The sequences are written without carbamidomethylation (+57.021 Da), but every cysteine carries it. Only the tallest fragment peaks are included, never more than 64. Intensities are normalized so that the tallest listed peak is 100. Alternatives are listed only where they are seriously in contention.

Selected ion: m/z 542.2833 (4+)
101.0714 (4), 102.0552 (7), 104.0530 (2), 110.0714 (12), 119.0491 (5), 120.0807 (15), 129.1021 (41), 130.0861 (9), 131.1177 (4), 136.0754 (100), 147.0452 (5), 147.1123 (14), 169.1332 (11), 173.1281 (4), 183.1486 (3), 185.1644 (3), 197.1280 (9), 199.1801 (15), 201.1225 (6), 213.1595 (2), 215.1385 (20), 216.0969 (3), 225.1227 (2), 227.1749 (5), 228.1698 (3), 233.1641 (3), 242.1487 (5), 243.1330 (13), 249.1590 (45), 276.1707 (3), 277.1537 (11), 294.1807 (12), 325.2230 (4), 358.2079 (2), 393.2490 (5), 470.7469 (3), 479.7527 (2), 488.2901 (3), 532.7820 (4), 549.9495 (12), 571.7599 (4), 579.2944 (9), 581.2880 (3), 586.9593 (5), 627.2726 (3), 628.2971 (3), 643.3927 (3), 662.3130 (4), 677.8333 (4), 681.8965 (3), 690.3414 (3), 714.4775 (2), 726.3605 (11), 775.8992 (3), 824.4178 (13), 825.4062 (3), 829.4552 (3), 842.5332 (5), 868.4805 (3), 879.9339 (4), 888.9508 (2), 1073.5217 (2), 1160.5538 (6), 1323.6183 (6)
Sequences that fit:
1) YLIEPVKYSDEGEHLVFK	0.99
Molecular formula: C102H152N22O30
Matched intensity: 79%
Protein match: Disintegrin and metalloproteinase domain-containing protein 7 (ADAM7, Q9H2U9)
Residues: 140-157
Taxon: Homo sapiens
Precursor neutral mass: 2165.104 Da
Marked peaks:
y1: 147.1123
y2: 294.1807
y3: 393.2490
y3 2+: 197.1280
y5: 643.3927
y7: 829.4552
y8 2+: 479.7527
y9: 1073.5217
y10: 1160.5538
y11: 1323.6183
y11 2+: 662.3130
y12 2+: 726.3605
y13 2+: 775.8992
y14 2+: 824.4178
y14 3+: 549.9495
b2: 277.1537
y1-H2O: 129.1021
y1-NH3: 130.0861
y2-H2O: 276.1707
y8-H2O 2+: 470.7469
y15-H2O 2+: 879.9339
a2: 249.1590
int(LV-CO): 185.1644
int(LI-CO): 199.1801
int(LV): 213.1595
int(IE-CO): 215.1385
int(IE-H2O): 225.1227
int(LI): 227.1749
int(VK): 228.1698
int(IE): 243.1330
int(PVK): 325.2230
int(PVKYSD): 690.3414
E immonium: 102.0552
H immonium: 110.0714
F immonium: 120.0807
Y immonium: 136.0754

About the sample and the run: The sample is from Homo sapiens. Experimental condition: material: ejaculated spermatozoa. The proteins underwent trypsin digestion. Fragmentation technique: HCD.